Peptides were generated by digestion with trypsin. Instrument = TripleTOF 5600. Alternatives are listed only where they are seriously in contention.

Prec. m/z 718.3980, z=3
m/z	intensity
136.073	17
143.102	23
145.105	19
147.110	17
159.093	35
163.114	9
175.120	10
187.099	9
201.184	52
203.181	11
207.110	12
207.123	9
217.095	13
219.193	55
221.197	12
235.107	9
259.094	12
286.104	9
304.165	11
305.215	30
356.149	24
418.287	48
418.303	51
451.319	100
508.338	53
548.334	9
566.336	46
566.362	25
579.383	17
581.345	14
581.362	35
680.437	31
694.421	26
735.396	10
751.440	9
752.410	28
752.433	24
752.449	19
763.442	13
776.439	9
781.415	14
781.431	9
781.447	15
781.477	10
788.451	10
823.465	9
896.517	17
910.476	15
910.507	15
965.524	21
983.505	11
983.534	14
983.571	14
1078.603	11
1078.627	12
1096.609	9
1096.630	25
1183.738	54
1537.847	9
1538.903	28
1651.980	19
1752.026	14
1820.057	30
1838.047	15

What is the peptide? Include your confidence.
[iTRAQ8plex]-LYVTN[Deamidated]SLFSAWDK[iTRAQ8plex] (confident)

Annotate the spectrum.
451.319 → y1
418.303 → b1
566.336 → y2
581.362 → b2
159.093 → W immonium
680.437 → b3
305.215 → intact tag
752.433 → y3
965.524 → b6-H2O
896.517 → b5
136.073 → Y immonium
910.507 → y5
983.534 → b6
1078.603 → b7-H2O
781.477 → b4
735.396 → y3-NH3
548.334 → y2-H2O
823.465 → y4
1096.609 → b7

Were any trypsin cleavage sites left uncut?
Zero missed sites.